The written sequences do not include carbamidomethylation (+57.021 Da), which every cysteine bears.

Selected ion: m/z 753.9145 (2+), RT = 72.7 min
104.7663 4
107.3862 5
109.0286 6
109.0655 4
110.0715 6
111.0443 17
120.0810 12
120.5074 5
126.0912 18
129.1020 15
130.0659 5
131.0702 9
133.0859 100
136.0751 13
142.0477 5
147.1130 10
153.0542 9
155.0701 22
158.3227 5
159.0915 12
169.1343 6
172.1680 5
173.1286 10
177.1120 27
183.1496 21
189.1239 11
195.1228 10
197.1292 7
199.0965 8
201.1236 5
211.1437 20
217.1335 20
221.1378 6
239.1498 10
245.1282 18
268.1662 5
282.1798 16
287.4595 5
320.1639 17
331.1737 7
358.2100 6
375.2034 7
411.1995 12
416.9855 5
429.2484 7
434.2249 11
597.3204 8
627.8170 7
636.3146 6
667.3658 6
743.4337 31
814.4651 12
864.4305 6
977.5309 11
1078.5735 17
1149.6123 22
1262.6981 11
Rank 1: FPLATYAPVISAEK
Confidence: 99%
PTMs: none
Elemental formula: C72H111N15O20
Precursor error: +1.0 ppm
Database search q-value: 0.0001
Residues the ladder does not order: F1-P2, P8-I10, S11-E13
Fragment annotation: 120.08 F immonium, 129.10 y1-H2O, 136.08 Y immonium, 147.11 y1, 217.13 a2, 245.13 b2, 268.17 APV internal, 282.18 PLA internal, 358.21 b3, 429.25 b4, 434.22 y4, 597.32 PVISAE internal, 743.43 y7, 814.47 y8, 977.53 y9, 1078.57 y10, 1149.61 y11, 1262.70 y12

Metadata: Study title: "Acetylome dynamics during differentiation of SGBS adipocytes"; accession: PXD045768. Species sampled: Homo sapiens. Experimental condition: strain: SGBS; material: differentiating adipocytes (cells); treatment: adipogenic differentiation; extract: acetyl-lysine immunoaffinity enriched peptides. The enzyme used for digestion was trypsin. Instrument = Q Exactive HF.